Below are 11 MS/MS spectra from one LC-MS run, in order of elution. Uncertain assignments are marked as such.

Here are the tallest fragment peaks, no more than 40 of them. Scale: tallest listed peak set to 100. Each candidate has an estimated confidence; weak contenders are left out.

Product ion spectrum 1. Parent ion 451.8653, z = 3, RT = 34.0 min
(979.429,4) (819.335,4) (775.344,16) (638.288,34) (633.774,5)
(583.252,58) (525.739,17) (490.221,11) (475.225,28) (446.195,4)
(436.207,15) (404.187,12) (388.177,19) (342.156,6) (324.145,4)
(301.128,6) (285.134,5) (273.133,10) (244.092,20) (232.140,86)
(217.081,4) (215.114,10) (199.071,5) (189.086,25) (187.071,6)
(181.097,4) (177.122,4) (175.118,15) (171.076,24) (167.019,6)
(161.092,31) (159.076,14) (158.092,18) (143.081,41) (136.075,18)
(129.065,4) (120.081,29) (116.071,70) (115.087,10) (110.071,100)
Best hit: STDAGFHYAGDGR
Confidence in the match: firm, 99%
Other candidates: -
Elemental formula: C57H80N18O21 | Protein match: Integrin beta (bma-pat-3, A0A0K0JT35)
Fragment matches: 110.071 (imm(H)); 120.081 (imm(F)); 129.065 (internal AG); 136.075 (imm(Y)); 158.092 (y(1)-NH3); 159.076 (internal DA-CO); 161.092 (a(2)); 171.076 (b(2)-H2O); 175.118 (y(1)); 187.071 (internal DA); 189.086 (b(2)); 199.071 (internal TD-H2O); 215.114 (y(2)-NH3); 217.081 (internal TD); 232.140 (y(2)); 244.092 (internal DAG); 273.133 (internal HY-CO); 285.134 (internal FH); 301.128 (internal HY); 342.156 (internal GFH); 388.177 (y(7)^2); 404.187 (y(4)); 475.225 (y(5)); 490.221 (y(9)^2); 525.739 (y(10)^2); 583.252 (y(11)^2); 633.774 (y(12)^2); 638.288 (y(6)); 775.344 (y(7)); 979.429 (y(9))

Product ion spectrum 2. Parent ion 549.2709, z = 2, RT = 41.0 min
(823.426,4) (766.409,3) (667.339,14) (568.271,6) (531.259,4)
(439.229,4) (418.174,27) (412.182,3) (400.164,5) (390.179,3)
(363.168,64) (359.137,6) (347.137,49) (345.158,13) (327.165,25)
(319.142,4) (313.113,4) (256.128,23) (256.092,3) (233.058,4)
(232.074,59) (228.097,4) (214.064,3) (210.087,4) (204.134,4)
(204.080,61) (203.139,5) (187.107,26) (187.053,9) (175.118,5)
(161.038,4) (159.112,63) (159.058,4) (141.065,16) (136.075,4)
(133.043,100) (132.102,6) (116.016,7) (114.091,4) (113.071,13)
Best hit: DGTGVVEYTR isolated at M+1
Confidence in the match: good, 90%
Other candidates: -
Elemental formula: C46H73N13O18 | Protein match: RRM domain-containing protein (Bma-rsp-3.3, A0A5S6PD69)
Fragment matches: 136.075 (imm(Y)); 175.118 (y(1)); 256.092 (b(3)-H2O); 313.113 (b(4)-H2O); 412.182 (b(5)-H2O); 439.229 (y(3)); 568.271 (y(4)); 667.339 (y(5)); 766.409 (y(6)); 823.426 (y(7))

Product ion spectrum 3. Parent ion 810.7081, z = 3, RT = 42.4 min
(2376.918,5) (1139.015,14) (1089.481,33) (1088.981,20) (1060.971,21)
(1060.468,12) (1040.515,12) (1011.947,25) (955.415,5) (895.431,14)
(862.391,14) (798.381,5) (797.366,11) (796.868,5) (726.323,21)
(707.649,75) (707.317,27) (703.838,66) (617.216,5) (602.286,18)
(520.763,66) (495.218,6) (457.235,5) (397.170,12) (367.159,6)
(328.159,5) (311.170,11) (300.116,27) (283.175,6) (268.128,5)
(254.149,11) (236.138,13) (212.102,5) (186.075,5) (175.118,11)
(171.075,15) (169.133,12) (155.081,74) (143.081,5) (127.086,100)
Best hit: GPVGPP(ox)GEMGEPGPDGAPGRP(ox)GSP(ox)GR
Confidence in the match: tentative, 40%
Other candidates: another sequence or form - tentative, 60%
Fragment matches: 127.086 (a(2)); 143.081 (internal P(ox)G-CO); 155.081 (b(2)); 171.075 (internal P(ox)G); 175.118 (y(1)); 236.138 (b(3)-H2O); 254.149 (b(3)); 268.128 (internal GPP(ox)); 283.175 (a(4)); 300.116 (internal P(ox)GE); 311.170 (b(4)); 328.159 (y(3)-NH3); 367.159 (internal PGPD); 397.170 (internal PP(ox)GE); 495.218 (internal PGPDGA); 520.763 (y(11)^2); 602.286 (y(6)); 617.216 (internal P(ox)GEMGE); 703.838 (y(15)^2); 726.323 (y(23)^3); 796.868 (y(17)^2); 798.381 (y(8)-NH3); 862.391 (y(18)^2); 895.431 (y(9)-NH3); 955.415 (y(20)^2); 1011.947 (y(21)^2); 1040.515 (y(11)); 1060.468 (y(22)^2); 1060.971 (y(22)^2 iso1); 1088.981 (y(23)^2); 1089.481 (y(23)^2 iso1)

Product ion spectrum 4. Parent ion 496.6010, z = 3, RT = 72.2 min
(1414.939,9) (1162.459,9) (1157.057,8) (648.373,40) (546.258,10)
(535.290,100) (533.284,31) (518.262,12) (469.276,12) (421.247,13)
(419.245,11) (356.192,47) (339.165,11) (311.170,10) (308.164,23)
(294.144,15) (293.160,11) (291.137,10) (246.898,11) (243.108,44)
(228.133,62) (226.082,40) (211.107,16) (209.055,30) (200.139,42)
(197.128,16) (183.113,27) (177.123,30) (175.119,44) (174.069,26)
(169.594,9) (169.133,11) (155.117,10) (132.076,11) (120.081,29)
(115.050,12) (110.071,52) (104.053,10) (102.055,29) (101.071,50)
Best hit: INQLENQLNIMR isolated at M+2
Confidence in the match: firm, 99%
Other candidates: -
Elemental formula: C62H108N20O20S
Fragment matches: 101.071 (imm(Q)); 102.055 (imm(E)); 104.053 (imm(M)); 175.119 (y(1)); 200.139 (a(2)); 211.107 (b(2)-NH3); 228.133 (b(2)); 339.165 (b(3)-NH3); 356.192 (b(3)); 419.245 (y(3)); 469.276 (b(4)); 533.284 (y(4))

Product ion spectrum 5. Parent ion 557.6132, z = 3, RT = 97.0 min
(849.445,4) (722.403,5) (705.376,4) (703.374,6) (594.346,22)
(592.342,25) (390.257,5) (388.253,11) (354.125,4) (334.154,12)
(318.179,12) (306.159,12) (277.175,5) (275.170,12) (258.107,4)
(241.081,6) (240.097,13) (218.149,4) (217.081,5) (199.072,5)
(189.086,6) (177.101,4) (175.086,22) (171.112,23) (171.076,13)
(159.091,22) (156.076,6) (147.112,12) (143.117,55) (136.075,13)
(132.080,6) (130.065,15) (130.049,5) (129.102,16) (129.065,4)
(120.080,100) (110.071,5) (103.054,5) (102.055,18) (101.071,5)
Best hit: GIFWTSEEQGFLGAK isolated at M+1
Confidence in the match: firm, 99%
Other candidates: -
Elemental formula: C78H112N18O23
Fragment matches: 101.071 (imm(Q)); 102.055 (imm(E)); 120.080 (imm(F)); 129.065 (internal GA); 129.102 (y(1)-H2O); 143.117 (a(2)); 147.112 (y(1)); 159.091 (imm(W)); 171.076 (internal TS-H2O); 171.112 (b(2)); 189.086 (internal TS); 199.072 (internal SE-H2O); 217.081 (internal SE); 218.149 (y(2)); 240.097 (internal EQ-H2O); 258.107 (internal EQ); 275.170 (y(3)); 306.159 (internal FW-CO); 318.179 (b(3)); 334.154 (internal FW); 388.253 (y(4)); 592.342 (y(6)); 703.374 (y(7)-NH3); 849.445 (y(8))

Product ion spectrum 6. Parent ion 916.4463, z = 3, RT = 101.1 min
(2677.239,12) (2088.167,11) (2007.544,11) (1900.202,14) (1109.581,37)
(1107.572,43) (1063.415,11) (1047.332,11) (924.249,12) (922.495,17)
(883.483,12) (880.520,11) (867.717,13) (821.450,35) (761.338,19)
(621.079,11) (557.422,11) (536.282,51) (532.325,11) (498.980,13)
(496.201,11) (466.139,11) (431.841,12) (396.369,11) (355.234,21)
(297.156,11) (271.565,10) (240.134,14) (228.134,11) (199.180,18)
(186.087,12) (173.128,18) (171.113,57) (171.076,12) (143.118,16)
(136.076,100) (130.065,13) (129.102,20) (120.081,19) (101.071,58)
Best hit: LLQMAGVEDC(cam)YTSAVGQTATLGNFAK isolated at M+2
Confidence in the match: tentative, 60%
Other candidates: another sequence or form - tentative, 40%
Fragment matches: 101.071 (imm(Q)); 120.081 (imm(F)); 129.102 (y(1)-H2O); 136.076 (imm(Y)); 199.180 (a(2)); 228.134 (internal AGV); 240.134 (y(4)^2); 355.234 (b(3)); 536.282 (y(5)); 821.450 (y(8)); 922.495 (y(9)); 1107.572 (y(11))

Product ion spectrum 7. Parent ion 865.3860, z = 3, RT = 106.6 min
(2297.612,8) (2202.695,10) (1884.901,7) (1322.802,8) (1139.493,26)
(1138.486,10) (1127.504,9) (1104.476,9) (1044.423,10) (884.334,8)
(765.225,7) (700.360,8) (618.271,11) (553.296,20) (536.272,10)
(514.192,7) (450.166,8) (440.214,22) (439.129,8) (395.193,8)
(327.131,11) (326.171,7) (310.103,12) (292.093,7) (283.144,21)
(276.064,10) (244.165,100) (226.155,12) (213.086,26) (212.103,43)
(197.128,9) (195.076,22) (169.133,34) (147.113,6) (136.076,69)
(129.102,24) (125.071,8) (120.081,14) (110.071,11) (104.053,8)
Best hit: NPDILFYC(cam)DPVMGDDGNYYVPK isolated at M+2
Confidence in the match: good, 90%
Other candidates: -
Elemental formula: C117H166N26O37S2 | Protein match: Pyridoxal kinase (Bma-pdxk-1, A0A4E9FG83)
Fragment matches: 104.053 (imm(M)); 120.081 (imm(F)); 129.102 (y(1)-H2O); 136.076 (imm(Y)); 147.113 (y(1)); 169.133 (internal PV-CO); 195.076 (b(2)-NH3); 197.128 (internal PV); 212.103 (b(2)); 213.086 (internal PD); 226.155 (y(2)-H2O); 244.165 (y(2)); 276.064 (internal C(cam)D); 310.103 (b(3)-NH3); 326.171 (internal PDI); 327.131 (b(3)); 439.129 (internal YC(cam)D); 440.214 (b(4)); 536.272 (b(5)-NH3); 553.296 (b(5)); 700.360 (b(6)); 1127.504 (y(10)); 1138.486 (b(9)); 1139.493 (b(9) iso1)

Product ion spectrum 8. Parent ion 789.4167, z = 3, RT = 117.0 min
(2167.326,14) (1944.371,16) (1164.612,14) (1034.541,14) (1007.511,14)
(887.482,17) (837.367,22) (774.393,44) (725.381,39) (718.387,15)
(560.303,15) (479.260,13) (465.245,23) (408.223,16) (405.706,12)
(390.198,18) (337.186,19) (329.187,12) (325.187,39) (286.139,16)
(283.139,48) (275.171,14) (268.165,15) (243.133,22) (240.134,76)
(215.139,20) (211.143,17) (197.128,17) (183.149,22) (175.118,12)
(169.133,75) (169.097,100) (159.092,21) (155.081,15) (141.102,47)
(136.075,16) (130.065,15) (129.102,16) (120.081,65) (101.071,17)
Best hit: IEPLGGGTPGQPVQFIVDAVDAGK isolated at M+1
Confidence in the match: good, 85%
Other candidates: another sequence or form - speculative, 15%
Elemental formula: C106H169N27O34 | Protein match: BMA-FLN-2, isoform a (bma-fln-2, A0A0H5S7S3)
Fragment matches: 101.071 (imm(Q)); 120.081 (imm(F)); 129.102 (y(1)-H2O); 215.139 (a(2)); 243.133 (b(2)); 268.165 (internal PLG); 275.171 (y(3)); 283.139 (internal PGQ); 286.139 (internal VDA); 325.187 (internal QPV); 390.198 (y(4)); 479.260 (internal PGQPV); 560.303 (y(6)); 725.381 (b(8)); 774.393 (y(8)); 887.482 (y(9)); 1007.511 (b(11)); 1034.541 (y(10))

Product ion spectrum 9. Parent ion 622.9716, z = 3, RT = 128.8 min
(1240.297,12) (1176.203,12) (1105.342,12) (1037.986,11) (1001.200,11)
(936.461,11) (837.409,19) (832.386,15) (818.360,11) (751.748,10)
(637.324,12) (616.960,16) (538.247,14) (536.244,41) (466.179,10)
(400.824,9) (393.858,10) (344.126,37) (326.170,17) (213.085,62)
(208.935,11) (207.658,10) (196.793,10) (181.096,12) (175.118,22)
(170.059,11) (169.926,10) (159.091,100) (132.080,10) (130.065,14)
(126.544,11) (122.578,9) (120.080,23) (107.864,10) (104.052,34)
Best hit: MPDIFLDPTWIETMR isolated at M+2
Confidence in the match: fair, 70%
Other candidates: another sequence or form - speculative, 30%
Fragment matches: 104.052 (imm(M)); 120.080 (imm(F)); 159.091 (imm(W)); 175.118 (y(1)); 213.085 (internal PD); 326.170 (internal PDI); 344.126 (b(3)); 536.244 (y(4)); 832.386 (b(7)); 936.461 (y(7))

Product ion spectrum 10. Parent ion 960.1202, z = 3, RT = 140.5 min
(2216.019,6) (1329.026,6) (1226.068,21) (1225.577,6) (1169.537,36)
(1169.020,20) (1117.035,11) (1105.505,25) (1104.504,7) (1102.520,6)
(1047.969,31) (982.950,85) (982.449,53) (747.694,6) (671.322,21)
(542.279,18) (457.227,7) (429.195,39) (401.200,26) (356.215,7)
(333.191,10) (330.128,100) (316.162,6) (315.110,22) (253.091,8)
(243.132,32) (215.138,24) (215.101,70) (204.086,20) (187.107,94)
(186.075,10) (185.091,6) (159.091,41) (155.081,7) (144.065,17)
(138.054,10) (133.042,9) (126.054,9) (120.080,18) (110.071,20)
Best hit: DVDVIEIMPGC(cam)FETGIHDIQEFWK
Confidence in the match: good, 90%
Other candidates: -
Elemental formula: C130H192N30O40S2 | Protein match: Bm4431 (Bma-dhs-2.5, A0A0H5S4H6)
Fragment matches: 110.071 (imm(H)); 120.080 (imm(F)); 133.042 (imm(C(cam))); 155.081 (internal PG); 159.091 (imm(W)); 187.107 (a(2)); 215.101 (b(2)); 215.138 (internal IE-CO); 243.132 (internal IE); 253.091 (internal HD); 315.110 (internal PGC(cam)); 316.162 (y(2)-NH3); 330.128 (b(3)); 333.191 (y(2)); 356.215 (internal IEI); 401.200 (a(4)); 429.195 (b(4)); 457.227 (internal DVIE); 542.279 (b(5)); 671.322 (b(6)); 982.449 (y(16)^2); 982.950 (y(16)^2 iso1); 1047.969 (y(17)^2); 1102.520 (y(8)); 1104.504 (y(18)^2); 1169.020 (y(19)^2); 1225.577 (y(20)^2)

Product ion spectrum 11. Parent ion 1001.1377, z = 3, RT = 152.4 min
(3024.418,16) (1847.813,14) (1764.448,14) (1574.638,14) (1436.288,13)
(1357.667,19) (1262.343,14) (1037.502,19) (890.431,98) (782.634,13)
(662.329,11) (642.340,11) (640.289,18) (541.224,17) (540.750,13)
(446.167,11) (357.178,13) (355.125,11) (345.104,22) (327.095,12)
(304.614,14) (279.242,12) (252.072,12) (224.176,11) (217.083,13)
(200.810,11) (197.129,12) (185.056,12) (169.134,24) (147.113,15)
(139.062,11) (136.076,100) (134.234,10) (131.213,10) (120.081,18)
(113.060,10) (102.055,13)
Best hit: DDNPVVMLENELLYSETFPMSDEALK isolated at M+2
Confidence in the match: good, 90%
Other candidates: -
Elemental formula: C131H203N29O47S2
Fragment matches: 102.055 (imm(E)); 120.081 (imm(F)); 136.076 (imm(Y)); 147.113 (y(1)); 169.134 (internal PV-CO); 197.129 (internal PV); 217.083 (internal SE); 327.095 (b(3)-H2O); 345.104 (b(3)); 357.178 (internal LEN); 541.224 (b(5)); 640.289 (b(6)); 662.329 (y(6)); 890.431 (y(8)); 1037.502 (y(9))

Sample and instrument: Material from Brugia malayi was analysed. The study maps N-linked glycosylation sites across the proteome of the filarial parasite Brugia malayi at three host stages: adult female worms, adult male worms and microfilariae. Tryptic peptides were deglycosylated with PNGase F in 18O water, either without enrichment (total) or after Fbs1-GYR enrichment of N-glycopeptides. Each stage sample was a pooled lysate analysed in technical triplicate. Experimental condition: material: whole worms; time: adult female; treatment: PNGase F deglycosylation in 18O water; extract: total tryptic peptides (no enrichment). Digestion: trypsin. For these measurements the instrument was Q Exactive and fragmentation was done by HCD.